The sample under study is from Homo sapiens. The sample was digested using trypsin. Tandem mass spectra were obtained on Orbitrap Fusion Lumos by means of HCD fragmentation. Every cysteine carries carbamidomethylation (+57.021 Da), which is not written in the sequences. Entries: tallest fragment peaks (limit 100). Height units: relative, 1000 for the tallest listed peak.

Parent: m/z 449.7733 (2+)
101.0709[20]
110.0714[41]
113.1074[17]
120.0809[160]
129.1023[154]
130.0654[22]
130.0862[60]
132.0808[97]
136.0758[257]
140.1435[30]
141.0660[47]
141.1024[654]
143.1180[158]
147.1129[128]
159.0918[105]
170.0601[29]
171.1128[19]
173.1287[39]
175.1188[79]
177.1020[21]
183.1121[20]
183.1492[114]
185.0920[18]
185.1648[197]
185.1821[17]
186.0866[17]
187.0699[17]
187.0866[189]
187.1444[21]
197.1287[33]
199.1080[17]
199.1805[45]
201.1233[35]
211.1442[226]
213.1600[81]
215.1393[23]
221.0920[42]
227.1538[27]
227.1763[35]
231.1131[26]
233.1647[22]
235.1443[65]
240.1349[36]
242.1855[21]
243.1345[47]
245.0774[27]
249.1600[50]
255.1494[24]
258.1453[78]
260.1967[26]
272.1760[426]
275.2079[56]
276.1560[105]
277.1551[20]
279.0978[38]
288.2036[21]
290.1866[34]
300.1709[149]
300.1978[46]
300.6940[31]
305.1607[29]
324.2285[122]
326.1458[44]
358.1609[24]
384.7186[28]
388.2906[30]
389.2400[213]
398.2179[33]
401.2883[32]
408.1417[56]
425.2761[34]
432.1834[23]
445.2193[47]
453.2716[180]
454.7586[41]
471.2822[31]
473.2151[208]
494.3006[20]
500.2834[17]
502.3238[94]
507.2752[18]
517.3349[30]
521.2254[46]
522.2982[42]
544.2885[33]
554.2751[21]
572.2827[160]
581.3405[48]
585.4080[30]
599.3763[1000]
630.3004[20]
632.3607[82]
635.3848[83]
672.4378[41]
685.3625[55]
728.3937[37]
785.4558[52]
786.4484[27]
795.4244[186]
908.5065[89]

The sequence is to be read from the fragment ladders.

From precursor m/z 449.7733 and charge 2+, the neutral mass comes to 897.532 Da.

Here is the y series, read from the C-terminus and starting from water plus a proton (19.018):
y1 147.1129: +128.0951 = K
y2 276.1560: +129.0431 = E
y3 389.2400: +113.0840 = L/I
y4 502.3238: +113.0838 = L/I
y5 599.3763: +97.0525 = P
y6 785.4558: +186.0795 = W
The last y ion falls 113.08 short of MH+, which corresponds to L/I

This spectrum was matched to LWPLLEK, which has a computed mass of 897.532 Da. The ladders do not distinguish L from I.

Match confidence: probable
Identified fragments: y1 147.1129, y2 276.1560, y3 389.2400, y4 502.3238, y5 599.3763, y6 785.4558, b2 300.1709, y1-H2O 129.1023, y1-NH3 130.0862, y2-H2O 258.1453, y6-NH3^2+ 384.7186, a2 272.1760, internal PLL 324.2285, internal PLLE 453.2716, imm(W) 159.0918